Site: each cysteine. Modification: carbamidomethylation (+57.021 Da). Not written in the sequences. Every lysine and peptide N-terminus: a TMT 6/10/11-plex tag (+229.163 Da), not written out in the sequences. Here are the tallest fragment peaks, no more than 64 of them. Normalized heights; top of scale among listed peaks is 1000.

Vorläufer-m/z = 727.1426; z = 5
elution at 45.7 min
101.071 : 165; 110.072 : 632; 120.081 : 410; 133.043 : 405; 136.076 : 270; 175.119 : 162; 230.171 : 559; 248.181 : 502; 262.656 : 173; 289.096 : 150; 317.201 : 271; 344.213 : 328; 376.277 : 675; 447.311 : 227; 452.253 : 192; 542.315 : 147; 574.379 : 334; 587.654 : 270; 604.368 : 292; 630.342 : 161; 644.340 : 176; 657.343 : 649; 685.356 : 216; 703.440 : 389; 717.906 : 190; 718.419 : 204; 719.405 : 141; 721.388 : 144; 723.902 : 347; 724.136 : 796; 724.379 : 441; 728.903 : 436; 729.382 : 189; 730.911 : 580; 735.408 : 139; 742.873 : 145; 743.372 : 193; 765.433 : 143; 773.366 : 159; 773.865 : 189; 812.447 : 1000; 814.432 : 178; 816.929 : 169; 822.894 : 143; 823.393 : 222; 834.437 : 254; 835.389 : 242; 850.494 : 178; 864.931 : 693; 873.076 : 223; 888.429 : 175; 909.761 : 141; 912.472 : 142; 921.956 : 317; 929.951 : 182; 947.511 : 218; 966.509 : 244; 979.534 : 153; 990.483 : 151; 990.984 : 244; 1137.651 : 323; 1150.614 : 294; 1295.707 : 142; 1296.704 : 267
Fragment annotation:
- y(1) +R, 175.12
- y(11)++, 685.36
- y(12)++ +D, 742.87
- y(14)++ +PF, 864.93
- y(15)++ +N, 921.96
- y(16)++ +H, 990.48
- b(1) +N, 344.21
- b(3) +PT, 542.32
- b(4) +D, 657.34
- imm Q, 101.07
- imm H, 110.07
- imm F, 120.08
- imm C(cam), 133.04
- imm Y, 136.08
- whole tag, 230.17
- y(12)++ iso1, 743.37
- y(16)++ iso1, 990.98
Best candidate: NPTDACQLNYDMHNPFDICAASYRPIYR - good
PTMs: only the fixed ones; Chemical formula: C155[13C]4H236N43[15N]O48S3; Calculated monoisotopic mass: 3630.6645 Da; Mass error: +3.3 ppm; From protein: Coatomer subunit alpha (Copa, G3V6T1); Taxon: Rattus norvegicus; Observed mass: 3630.677 Da; Order taken from the database: P2-T3, A5-M12, P15-F16, I18-Y27

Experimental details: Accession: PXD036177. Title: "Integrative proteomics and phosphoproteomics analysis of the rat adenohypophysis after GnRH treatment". Species: Rattus norvegicus. Conditions of this sample: material: adenohypophysis; multiplexed conditions: negative control and GnRH (gonadorelin) treated. Proteins were subjected to digestion with trypsin. Fragmentation was carried out by HCD, with Q Exactive HF as the instrument.